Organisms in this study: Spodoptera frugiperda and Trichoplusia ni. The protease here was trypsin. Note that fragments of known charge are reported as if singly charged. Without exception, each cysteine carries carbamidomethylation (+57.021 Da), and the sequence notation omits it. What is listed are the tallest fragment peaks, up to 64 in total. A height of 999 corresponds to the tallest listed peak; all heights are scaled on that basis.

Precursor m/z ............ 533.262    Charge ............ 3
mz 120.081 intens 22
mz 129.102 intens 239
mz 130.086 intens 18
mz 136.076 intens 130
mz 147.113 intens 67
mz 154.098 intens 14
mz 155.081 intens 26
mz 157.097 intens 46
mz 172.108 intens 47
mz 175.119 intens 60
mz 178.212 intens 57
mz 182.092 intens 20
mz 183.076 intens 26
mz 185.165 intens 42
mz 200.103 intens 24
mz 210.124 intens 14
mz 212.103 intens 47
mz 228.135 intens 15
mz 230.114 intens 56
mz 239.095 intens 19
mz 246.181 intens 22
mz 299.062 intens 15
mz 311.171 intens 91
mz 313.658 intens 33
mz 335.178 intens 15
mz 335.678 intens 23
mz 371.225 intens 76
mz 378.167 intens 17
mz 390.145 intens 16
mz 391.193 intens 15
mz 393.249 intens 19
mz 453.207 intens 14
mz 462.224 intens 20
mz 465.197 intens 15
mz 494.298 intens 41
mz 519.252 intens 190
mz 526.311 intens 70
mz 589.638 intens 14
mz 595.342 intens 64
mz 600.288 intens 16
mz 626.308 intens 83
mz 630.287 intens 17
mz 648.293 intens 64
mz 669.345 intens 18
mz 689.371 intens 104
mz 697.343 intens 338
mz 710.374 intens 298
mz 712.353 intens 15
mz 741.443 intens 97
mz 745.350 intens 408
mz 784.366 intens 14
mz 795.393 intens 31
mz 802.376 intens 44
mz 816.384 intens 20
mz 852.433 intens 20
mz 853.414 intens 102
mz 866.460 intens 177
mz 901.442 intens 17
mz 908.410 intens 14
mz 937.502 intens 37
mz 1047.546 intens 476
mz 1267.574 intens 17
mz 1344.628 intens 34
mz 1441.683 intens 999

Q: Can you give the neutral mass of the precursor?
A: Evaluating 3 × (m/z − 1.00728) gives 1596.764 Da.

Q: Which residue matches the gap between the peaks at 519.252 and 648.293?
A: The observed gap, 129.041, agrees with the residue mass of glutamate (E), 129.043.

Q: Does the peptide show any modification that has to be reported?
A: None.

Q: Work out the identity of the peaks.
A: y1 +R = 175.119, y3 +TD = 391.193, y5 +GA = 519.252, y6 +E = 648.293, y7 +P = 745.350, y8 +A = 816.384, y12 = 1344.628, y13 +P = 1441.683, b2 +GV = 157.097, b4 +PG = 311.171, y6-H2O = 630.287, a2 = 129.102, int(PG) = 155.081, int(GAT-H2O) = 212.103, int(GAT) = 230.114, int(PGRWE) = 626.308, int(PGRWEA) = 697.343

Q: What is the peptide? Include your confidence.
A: GVPGRWEAPEGATDR (0.99)

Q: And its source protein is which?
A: Uncharacterized protein LOC118268125 isoform X1 (LOC118268125, A0A9R0ECA2, Spodoptera frugiperda), residues 457 to 471 (other genes whose proteins hold it: 2).

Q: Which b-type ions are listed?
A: b2 and b4.